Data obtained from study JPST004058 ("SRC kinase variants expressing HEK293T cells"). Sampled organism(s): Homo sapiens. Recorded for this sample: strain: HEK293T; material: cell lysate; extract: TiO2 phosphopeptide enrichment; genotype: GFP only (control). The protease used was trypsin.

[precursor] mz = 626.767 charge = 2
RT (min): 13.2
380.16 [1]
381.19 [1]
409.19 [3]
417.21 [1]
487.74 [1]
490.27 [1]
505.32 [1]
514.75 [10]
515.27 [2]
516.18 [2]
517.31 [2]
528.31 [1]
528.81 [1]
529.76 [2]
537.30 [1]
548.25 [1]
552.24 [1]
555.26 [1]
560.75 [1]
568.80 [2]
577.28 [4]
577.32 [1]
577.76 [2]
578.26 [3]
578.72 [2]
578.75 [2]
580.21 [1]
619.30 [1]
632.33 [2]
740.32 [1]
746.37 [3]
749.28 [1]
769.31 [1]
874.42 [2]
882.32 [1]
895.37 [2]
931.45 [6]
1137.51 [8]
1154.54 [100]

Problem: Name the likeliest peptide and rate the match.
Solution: {"GS(ph)PGQNDQELK": "99%"}

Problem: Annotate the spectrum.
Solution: 409.19 = b5-H3PO4, 514.75 = y9^2, 632.33 = y5, 746.37 = y6, 874.42 = y7, 931.45 = y8

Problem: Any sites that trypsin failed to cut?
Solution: Zero.